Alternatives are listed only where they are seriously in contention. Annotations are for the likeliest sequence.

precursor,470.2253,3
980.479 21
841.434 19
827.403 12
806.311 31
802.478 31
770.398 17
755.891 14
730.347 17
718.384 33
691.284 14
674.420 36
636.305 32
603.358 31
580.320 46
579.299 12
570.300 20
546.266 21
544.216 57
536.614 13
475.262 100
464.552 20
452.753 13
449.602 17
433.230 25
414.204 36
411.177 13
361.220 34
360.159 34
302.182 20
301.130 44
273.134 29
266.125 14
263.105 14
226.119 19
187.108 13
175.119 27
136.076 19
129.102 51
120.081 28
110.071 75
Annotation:
m/z 175.12: y1 +R
m/z 361.22: y3 +SV
m/z 475.26: y4 +N
m/z 603.36: y5 +K
m/z 302.18: y5++
m/z 718.38: y6 +D
m/z 433.23: y7++ +F
m/z 980.48: y8 +D
m/z 636.31: y10++ +YQ
m/z 301.13: b2 +HY
m/z 544.22: b4 +QD
m/z 691.28: b5 +F
m/z 806.31: b6 +D
m/z 411.18: b3-H2O
m/z 273.13: a2
m/z 464.55: p-NH3+++
m/z 187.11: SV internal
m/z 110.07: imm H
m/z 120.08: imm F
m/z 136.08: imm Y
Peptide call: HYQDFDKNSVR
Posterior probability: 99%
Lower-ranked matches: none in contention
Modifications: none
Calculated monoisotopic mass: 1407.6531 Da
Precursor mass error: +0.7 ppm
Share of listed intensity explained: 59%
Bonds covered: 9 of 10
Species: Homo sapiens
Order not shown by the fragments: S9-V10

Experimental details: The sample material stems from Homo sapiens. Sample preparation did not include digestion with a protease. Fragmentation: HCD; instrument: Orbitrap Fusion Lumos.